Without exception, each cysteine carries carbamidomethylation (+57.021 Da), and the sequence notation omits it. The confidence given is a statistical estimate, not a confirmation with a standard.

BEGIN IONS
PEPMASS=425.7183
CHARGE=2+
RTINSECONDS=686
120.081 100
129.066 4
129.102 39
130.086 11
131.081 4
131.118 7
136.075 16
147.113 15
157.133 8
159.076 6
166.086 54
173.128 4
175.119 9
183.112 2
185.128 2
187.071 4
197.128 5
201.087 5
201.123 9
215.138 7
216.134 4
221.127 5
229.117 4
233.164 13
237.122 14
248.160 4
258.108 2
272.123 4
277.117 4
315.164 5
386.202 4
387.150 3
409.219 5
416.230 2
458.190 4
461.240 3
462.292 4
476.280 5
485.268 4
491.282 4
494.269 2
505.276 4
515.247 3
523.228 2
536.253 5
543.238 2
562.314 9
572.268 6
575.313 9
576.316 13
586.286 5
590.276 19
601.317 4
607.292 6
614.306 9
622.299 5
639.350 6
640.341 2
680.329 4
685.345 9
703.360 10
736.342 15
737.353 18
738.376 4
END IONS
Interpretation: FLEADQK
Certainty: tentative, 40%
Next best: FIEEAGGK (speculative, 30%)
Observed mass: 849.422 Da
Marked peaks (best match): F immonium at 120.081, y1-H2O at 129.102, y1-NH3 at 130.086, y1 at 147.113, a2 at 233.164, b4 at 461.240, y5-H2O at 572.268, y5 at 590.276, y6-H2O at 685.345, y6 at 703.360

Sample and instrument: The digesting enzyme was trypsin. For these spectra the fragmentation method was HCD.